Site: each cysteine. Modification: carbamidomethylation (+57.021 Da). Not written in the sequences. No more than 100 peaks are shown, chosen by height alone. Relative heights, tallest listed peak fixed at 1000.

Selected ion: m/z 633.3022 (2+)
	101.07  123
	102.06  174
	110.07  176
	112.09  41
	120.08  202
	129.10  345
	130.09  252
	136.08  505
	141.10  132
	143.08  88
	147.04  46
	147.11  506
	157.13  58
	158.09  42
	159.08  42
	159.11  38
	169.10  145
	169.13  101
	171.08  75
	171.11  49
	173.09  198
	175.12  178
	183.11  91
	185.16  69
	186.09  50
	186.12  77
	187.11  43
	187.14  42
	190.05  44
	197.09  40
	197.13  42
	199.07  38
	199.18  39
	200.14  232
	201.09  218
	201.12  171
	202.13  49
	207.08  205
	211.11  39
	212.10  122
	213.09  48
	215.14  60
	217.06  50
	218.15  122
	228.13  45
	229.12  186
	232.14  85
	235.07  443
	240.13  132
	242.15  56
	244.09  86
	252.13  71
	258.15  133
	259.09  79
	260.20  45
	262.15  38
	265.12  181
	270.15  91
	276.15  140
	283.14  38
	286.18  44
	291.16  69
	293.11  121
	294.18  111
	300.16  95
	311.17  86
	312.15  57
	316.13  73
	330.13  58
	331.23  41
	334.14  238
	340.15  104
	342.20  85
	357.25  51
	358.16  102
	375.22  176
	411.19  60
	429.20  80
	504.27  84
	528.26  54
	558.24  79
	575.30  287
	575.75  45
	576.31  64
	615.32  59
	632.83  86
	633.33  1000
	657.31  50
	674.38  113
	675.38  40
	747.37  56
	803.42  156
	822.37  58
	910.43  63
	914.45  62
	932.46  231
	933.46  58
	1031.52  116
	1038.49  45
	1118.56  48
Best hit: M[+15.9949]SVEEVAEVEK, confident, 99%
Formula: C52H88N12O22S
Mass error: +3.3 ppm
Cleavages seen: 10 of 10
Protein's organism: Caenorhabditis elegans
Residues whose order the peaks leave open: none
Peaks accounted for: 147.11 y1, 235.07 b2, 129.10 y1-H2O, 575.30 y5, 130.09 y1-NH3, 334.14 b3, 932.46 y8, 207.08 a2, 375.22 y3, 102.06 imm(E), 803.42 y7, 276.15 y2, 258.15 y2-H2O, 1031.52 y9, 674.38 y6, 340.15 VEE-H2O internal, 358.16 VEE internal, 300.16 EVA internal, 270.15 b3-CH4SO, 504.27 y4, 429.20 EEVA internal, 171.08 b2-CH4SO, 316.13 b3-H2O, 576.31 y5 isotope, 914.45 y8-H2O, 933.46 y8 isotope, 217.06 b2-H2O, 1118.56 y10, 675.38 y6 isotope

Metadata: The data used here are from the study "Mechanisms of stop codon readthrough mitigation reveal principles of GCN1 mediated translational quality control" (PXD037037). The study's record names Caenorhabditis elegans and Homo sapiens. Digested with trypsin. Instrument: Q Exactive HF; fragmentation: HCD.